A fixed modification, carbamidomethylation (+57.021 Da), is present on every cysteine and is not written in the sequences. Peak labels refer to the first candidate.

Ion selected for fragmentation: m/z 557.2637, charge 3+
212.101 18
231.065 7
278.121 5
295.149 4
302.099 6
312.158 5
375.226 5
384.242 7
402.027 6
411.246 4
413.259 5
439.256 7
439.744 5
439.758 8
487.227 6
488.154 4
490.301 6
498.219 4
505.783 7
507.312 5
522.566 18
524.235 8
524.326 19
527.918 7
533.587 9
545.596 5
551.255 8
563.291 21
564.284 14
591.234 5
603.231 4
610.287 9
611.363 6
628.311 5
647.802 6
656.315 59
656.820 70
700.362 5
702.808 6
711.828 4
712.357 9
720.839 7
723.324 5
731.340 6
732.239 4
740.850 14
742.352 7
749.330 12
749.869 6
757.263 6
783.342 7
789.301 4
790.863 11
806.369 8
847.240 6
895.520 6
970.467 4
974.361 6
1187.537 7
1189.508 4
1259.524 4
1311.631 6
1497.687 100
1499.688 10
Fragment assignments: y3 = 411.246; y4 = 524.326; y7 = 895.520; y8^2 = 505.783; y9^2 = 563.291; y11 = 1311.631; y11^2 = 656.315; y12^2 = 720.839; y13 = 1497.687; y14^3 = 533.587; b12 = 1259.524; y2-NH3 = 295.149; y4-NH3 = 507.312; y6-NH3^2 = 375.226; y7-H2O^2 = 439.256; y7-NH3^2 = 439.744; y11-NH3^2 = 647.802; y12-H2O^2 = 711.828; y13-NH3^2 = 740.850; y14-H2O^2 = 790.863; b3-H2O = 212.101; b8-H2O = 757.263; p-H2O^3 = 551.255; int. GED = 302.099; y7-H2O^2+i = 439.758; y11^2+i = 656.820
Plausible peptides: {"ATGEGEDDENKLVHR": "99%"}
Elemental formula: C67H108N22O28; Calculated monoisotopic mass: 1668.7703 Da; Error: -0.6 ppm; Explained intensity: 62%; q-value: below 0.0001; Measured neutral mass: 1668.769 Da; Residues whose order the peaks leave open: G5-E6, E9-K11, V13-R15

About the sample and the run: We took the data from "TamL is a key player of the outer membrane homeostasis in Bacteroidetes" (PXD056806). The material is from Flavobacterium johnsoniae. Conditions of this sample: medium: CYE medium. Proteins were digested with trypsin. Instrument | timsTOF Pro.